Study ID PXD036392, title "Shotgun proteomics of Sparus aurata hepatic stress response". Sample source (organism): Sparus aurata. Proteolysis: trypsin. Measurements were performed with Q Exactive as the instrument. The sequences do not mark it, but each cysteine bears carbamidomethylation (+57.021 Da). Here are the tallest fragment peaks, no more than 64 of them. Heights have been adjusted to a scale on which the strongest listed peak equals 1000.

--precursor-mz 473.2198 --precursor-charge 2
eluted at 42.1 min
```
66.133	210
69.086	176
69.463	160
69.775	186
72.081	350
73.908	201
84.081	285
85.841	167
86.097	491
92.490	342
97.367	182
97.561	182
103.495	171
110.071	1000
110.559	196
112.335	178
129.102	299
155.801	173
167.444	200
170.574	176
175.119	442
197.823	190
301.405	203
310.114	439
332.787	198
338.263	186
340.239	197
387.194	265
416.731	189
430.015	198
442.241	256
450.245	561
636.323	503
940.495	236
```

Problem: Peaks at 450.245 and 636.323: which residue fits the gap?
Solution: Peak-to-peak difference 186.078; matches tryptophan (W), residue mass 186.079.

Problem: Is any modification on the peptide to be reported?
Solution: No, none to report.

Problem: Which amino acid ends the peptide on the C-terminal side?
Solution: It is arginine (R).

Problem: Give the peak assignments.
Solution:
110.071 immonium H
450.245 y4
636.323 y5
175.119 y1
310.114 b3
387.194 y6 2+

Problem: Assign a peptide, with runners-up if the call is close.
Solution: DGHWGAFR (99%)

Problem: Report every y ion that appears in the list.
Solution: y1, y4, y5 and y6.

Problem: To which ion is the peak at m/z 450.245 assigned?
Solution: mz=450.245; ion=y4; description=the last 4 residues (GAFR), charge 1+